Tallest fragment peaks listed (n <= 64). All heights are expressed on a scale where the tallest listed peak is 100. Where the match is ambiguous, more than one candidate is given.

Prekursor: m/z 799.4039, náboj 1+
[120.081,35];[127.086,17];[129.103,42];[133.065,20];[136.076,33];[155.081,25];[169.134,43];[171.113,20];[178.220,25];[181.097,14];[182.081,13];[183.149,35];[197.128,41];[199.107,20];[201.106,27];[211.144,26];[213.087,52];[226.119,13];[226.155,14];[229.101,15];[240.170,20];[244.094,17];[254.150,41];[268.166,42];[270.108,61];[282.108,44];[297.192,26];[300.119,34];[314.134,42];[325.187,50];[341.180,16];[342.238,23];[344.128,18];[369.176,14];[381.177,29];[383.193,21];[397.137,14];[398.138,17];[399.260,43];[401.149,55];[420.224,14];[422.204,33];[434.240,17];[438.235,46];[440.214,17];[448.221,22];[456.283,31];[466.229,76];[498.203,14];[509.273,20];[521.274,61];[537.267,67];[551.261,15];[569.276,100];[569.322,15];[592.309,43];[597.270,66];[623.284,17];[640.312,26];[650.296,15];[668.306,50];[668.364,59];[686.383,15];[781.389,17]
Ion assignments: a6 (569.276); int PDGPV (466.229); int PDGPVA (537.267); b6 (597.270); int PDG (270.108); y7 (668.364); b4 (401.149); b7 (668.306); int GPVA (325.187); y4 (399.260); int PVA (268.166); int GPV (254.150); y5 (456.283); a2 (201.106); a7 (640.312); b3 (344.128); precursor-H2O (781.389); b7-H2O (650.296); b2 (229.101); b5 (498.203); int DGPV (369.176)
Candidate: MPDGPVAL
How sure: secure, 99%
Chemical formula: C35H58N8O11S
Theoretical neutral mass: 798.3946 Da
Matched intensity: 44%
Bonds covered: 7 of 7
Protein: Cytoplasmic dynein 1 heavy chain 1 (DYNC1H1, Q14204)
Precursor neutral mass: 798.397 Da

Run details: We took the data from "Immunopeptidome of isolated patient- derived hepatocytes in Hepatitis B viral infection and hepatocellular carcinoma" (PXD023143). Source organism: Homo sapiens. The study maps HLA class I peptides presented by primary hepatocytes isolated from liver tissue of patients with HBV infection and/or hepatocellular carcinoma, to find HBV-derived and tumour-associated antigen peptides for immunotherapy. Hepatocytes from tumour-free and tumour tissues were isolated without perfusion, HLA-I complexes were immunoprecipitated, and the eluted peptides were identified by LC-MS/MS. Conditions of this sample: extract: HLA-I bound peptides (immunoprecipitation). Protease treatment was omitted before the peptides were measured. Data were collected with HCD fragmentation on Orbitrap Fusion Lumos.